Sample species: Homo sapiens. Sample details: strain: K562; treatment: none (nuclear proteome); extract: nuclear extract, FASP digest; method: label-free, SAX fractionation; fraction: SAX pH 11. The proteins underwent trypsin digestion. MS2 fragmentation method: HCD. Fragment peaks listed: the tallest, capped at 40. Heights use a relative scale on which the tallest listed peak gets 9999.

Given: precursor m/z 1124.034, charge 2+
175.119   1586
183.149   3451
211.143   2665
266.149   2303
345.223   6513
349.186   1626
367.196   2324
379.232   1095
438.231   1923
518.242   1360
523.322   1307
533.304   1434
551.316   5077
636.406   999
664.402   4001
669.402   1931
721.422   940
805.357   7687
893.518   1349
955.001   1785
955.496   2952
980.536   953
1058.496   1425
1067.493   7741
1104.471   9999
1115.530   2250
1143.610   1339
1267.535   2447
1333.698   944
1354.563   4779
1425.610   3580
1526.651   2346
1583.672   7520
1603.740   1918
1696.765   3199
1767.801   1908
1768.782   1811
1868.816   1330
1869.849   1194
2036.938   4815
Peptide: LPPATALGTASYPSDGC[Carbamidomethyl]GADGLR (confidence 99%)
PTMs: carbamidomethylation on C17 | Chemical formula: C95H151N27O34S | Calculated mass: 2246.0637 Da | Bond coverage: 14 of 22 | Order not fixed by the main ion series: P3-A4, P13-D15, G16-D20, G21-L22
Explained peaks:
| m/z | ion |
|---|---|
| 1104.47 | y11+ |
| 1067.49 | y22++ |
| 805.36 | y8+ |
| 1583.67 | y16+ |
| 345.22 | y3+ |
| 551.32 | b6+ |
| 2036.94 | y21+ |
| 1354.56 | y13+ |
| 664.40 | b7+ |
| 1425.61 | y14+ |
| 183.15 | a2+ |
| 1696.77 | y17+ |
| 211.14 | b2+ |
| 1267.54 | y12+ |
| 1526.65 | y15+ |
| 367.20 | int(PPAT) |
| 266.15 | int(PPA) |
| 1115.53 | parent-NH3++ |
| 438.23 | int(PPATA) |
| 1767.80 | y18+ |
| 175.12 | y1+ |
| 533.30 | b6-H2O+ |
| 1058.50 | y22-H2O++ |
| 1143.61 | b12+ |
| 523.32 | a6+ |
| 379.23 | b4+ |
| 636.41 | a7+ |
| 980.54 | b11+ |
| 721.42 | b8+ |